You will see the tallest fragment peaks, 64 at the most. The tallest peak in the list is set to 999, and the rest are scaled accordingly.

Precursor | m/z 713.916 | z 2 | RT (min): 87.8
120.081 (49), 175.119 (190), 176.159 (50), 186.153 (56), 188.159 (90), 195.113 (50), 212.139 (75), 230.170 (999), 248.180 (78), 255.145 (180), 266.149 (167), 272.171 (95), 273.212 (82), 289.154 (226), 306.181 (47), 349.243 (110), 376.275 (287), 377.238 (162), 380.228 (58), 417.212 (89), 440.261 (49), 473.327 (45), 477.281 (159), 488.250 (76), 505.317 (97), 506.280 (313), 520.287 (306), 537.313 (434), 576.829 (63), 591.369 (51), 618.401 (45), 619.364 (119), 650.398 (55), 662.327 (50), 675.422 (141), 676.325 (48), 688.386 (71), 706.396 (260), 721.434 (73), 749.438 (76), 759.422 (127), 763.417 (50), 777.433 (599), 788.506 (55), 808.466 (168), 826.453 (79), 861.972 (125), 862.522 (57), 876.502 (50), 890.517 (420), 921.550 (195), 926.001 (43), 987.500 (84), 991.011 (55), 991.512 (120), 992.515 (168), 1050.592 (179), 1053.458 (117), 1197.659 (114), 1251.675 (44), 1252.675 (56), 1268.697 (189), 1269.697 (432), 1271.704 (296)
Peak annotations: 175.119 (y1 +R), 272.171 (y2 +P), 440.261 (y4 +PA), 537.313 (y5 +P), 650.398 (y6 +I), 721.434 (y7 +A), 808.466 (y8 +S), 921.550 (y9 +L), 1050.592 (y10 +E), 377.238 (b1 +(tmt)-F), 506.280 (b2 +E), 619.364 (b3 +L), 706.396 (b4 +S), 777.433 (b5 +A), 890.517 (b6 +I), 255.145 (y2-NH3), 520.287 (y5-NH3), 688.386 (b4-H2O), 759.422 (b5-H2O), 349.243 (a1), 591.369 (a3), 749.438 (a5), 862.522 (a6), 195.113 (PP internal), 266.149 (PPA internal), 120.081 (Imm-F), 230.170 (whole tag)
Hits:
- (tmt)-FELSAIPPAPR - 99%
Theoretical neutral mass: 1425.8183 Da
Matched intensity: 59%
Backbone bonds with an ion: 9 of 10
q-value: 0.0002
Neutral mass: 1425.817 Da
Order taken from the database: P8-A9

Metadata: The sample was obtained from Drosophila melanogaster. Conditions of this sample: run type: fraction series; strain: w1118; material: thorax (skeletal muscle), male; mixed conditions: age 1 week and 8 weeks; fraction: 1. Cleaved with trypsin. Which instrument and fragmentation? Orbitrap Fusion and HCD.